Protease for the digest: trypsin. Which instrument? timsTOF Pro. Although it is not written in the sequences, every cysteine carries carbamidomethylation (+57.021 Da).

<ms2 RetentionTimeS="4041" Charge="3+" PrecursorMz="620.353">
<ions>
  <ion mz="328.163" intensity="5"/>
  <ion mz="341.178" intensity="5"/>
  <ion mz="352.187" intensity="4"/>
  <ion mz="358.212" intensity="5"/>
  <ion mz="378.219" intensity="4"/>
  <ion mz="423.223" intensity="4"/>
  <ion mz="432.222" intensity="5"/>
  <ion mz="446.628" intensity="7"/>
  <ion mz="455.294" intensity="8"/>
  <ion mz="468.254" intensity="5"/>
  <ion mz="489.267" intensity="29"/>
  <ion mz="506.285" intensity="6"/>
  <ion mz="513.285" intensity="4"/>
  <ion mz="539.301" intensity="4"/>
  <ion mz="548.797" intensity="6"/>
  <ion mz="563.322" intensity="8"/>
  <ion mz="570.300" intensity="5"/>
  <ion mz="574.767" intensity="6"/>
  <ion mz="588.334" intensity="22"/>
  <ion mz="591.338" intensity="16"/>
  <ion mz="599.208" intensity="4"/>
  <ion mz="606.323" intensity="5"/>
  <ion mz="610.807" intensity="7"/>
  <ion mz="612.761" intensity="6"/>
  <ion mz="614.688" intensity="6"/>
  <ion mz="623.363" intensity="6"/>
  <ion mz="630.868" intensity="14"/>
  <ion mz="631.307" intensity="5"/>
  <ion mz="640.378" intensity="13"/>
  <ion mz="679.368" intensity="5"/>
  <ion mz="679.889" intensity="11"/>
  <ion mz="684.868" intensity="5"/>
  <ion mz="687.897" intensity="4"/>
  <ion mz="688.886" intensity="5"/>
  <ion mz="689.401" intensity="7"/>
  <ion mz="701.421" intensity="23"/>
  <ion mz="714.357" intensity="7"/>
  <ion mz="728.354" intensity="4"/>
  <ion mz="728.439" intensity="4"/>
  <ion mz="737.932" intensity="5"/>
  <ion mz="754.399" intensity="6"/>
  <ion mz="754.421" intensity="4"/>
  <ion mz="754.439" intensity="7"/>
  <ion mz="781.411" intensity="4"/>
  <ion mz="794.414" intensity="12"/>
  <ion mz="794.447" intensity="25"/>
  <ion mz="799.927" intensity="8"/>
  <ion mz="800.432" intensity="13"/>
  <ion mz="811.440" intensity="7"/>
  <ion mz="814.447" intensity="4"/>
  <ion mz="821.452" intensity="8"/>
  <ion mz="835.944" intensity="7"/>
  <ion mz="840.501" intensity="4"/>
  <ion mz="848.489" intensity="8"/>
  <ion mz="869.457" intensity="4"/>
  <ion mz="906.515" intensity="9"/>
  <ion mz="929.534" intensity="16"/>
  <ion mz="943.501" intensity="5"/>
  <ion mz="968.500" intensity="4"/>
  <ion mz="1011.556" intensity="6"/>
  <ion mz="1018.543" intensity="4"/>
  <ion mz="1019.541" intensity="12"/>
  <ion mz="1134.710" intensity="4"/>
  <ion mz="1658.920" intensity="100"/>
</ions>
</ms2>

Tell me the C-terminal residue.
Lysine, written K.

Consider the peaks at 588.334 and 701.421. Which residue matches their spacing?
Between the peaks lies a gap of 113.087, matching leucine or isoleucine (L/I), for which the residue mass is 113.084.

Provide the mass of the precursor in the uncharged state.
Take the m/z, subtract 1.00728, multiply what remains by 3, and you get 1858.037 Da.

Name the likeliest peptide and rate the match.
1. SIANVNKLNGFLVDQVK (99%)

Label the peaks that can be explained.
328.16 int(NVN)
432.22 int(LNGF)
468.25 b5-NH3
489.27 y4
506.29 b10++
588.33 y5
591.34 y16+++
630.87 y11++
679.37 y12-NH3++
687.90 y12++
701.42 y6
794.45 y14++
821.45 y15-NH3++
840.50 b8
848.49 y7
1011.56 b10
1019.54 y9
1658.92 y15